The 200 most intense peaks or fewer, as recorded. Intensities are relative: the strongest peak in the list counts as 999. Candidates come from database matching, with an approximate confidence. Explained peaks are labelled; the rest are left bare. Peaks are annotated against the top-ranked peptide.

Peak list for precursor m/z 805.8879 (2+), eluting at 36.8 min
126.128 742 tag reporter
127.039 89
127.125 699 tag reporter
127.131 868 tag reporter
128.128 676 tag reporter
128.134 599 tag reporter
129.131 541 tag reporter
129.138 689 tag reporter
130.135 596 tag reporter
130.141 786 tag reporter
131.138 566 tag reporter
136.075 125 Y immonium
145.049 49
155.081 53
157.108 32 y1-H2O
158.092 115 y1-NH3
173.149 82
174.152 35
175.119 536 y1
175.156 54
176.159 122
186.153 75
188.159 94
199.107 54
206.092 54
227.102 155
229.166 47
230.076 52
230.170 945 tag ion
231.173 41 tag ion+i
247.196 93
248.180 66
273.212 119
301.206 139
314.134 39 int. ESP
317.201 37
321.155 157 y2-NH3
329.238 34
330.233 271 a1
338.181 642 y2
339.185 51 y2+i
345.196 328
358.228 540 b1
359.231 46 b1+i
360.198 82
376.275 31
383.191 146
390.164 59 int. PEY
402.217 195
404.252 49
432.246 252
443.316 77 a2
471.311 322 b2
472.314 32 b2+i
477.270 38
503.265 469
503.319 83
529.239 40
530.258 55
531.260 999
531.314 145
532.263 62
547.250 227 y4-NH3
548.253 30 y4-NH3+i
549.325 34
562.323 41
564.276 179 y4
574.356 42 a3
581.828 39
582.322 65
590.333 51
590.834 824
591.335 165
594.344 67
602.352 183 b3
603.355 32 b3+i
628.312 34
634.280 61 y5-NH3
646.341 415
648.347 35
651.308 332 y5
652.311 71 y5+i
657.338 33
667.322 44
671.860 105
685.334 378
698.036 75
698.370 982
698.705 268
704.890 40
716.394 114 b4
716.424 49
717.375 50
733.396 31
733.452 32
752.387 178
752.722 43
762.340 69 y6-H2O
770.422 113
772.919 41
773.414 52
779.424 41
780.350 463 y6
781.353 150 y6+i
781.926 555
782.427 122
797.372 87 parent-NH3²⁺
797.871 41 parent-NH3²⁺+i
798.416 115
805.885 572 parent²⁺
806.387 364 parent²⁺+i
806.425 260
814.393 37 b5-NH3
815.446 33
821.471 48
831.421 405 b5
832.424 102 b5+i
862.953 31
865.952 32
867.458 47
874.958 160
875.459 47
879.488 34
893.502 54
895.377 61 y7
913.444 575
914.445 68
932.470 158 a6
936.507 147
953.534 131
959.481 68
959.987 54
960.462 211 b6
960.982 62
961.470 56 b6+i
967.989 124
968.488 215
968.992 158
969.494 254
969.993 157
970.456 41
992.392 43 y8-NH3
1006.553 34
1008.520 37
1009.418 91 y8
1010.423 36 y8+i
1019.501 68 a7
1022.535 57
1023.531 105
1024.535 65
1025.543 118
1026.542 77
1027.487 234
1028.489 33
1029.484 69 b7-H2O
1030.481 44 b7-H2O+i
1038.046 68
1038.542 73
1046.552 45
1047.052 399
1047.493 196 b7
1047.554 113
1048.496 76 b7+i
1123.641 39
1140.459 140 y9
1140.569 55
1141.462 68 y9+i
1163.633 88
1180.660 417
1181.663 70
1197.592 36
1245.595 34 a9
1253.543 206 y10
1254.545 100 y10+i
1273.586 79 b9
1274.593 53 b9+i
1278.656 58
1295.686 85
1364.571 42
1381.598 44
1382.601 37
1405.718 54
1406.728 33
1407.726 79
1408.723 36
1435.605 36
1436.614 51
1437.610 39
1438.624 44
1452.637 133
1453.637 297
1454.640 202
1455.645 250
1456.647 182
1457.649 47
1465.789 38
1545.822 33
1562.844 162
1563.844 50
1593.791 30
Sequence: (tmt)-QLMNDESPEYR, confident, 99%
Modified residues: a TMT 6/10/11-plex tag on the N-terminus
Molecular formula: C65[13C]4H108N17[15N]O24S
Theoretical neutral mass: 1609.7609 Da
Share of listed intensity explained: 49%
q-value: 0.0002
Protein match: EG:86E4.5 protein (Ocrl, O46094)
Residues: 650-660
Organism: Drosophila melanogaster
Precursor neutral mass: 1609.761 Da
Residues whose order the peaks leave open: P8-E9

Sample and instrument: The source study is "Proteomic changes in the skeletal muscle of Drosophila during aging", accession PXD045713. The sample was obtained from Drosophila melanogaster. Experimental condition: run type: fraction series; strain: w1118; material: thorax (skeletal muscle), male; mixed conditions: age 1 week and 8 weeks; fraction: 5. Proteins were subjected to digestion with trypsin. Which instrument and fragmentation? Orbitrap Fusion and HCD.